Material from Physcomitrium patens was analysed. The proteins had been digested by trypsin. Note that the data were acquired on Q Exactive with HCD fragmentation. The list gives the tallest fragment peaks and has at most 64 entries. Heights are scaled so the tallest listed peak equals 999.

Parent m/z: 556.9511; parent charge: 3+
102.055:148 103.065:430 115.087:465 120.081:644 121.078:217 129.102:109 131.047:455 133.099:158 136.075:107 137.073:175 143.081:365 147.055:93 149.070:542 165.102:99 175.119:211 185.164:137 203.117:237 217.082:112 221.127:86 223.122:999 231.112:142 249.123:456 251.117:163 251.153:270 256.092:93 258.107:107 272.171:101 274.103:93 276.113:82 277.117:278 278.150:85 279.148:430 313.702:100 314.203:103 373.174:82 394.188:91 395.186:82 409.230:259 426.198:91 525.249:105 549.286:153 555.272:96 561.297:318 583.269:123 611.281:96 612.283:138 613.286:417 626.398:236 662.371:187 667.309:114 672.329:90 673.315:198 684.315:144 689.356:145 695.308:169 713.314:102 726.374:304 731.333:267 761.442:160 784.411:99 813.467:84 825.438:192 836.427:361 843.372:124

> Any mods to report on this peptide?
Yes - oxidation on M13.

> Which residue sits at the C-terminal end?
R = arginine.

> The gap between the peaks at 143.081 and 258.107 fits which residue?
Observed difference: 115.026. Matching residue: aspartate (D). Residue mass: 115.027.

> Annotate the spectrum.
  175.12 y1 +R
  409.23 y3 +PH
  613.29 y5 +GM[+15.9949]
  726.37 y6 +I
  825.44 y7 +V
  143.08 b2 +AA
  258.11 b3 +D
  549.29 y5-CH4SO
  662.37 y6-CH4SO
  761.44 y7-CH4SO
  713.31 b8-H2O
  115.09 a2
  256.09 internal-DTG-H2O
  274.10 internal-DTG
  373.17 internal-DTGV
  102.06 immonium E

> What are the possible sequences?
- AADTGVESIVIGM[+15.9949]PHR [firm, 99%]

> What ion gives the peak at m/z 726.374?
You are looking at y6 at m/z 726.374, which corresponds to the last 6 residues (IGMPHR), charge 1+.

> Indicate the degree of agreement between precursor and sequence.
m/z (calc) = 556.9506; error = +0.8 ppm.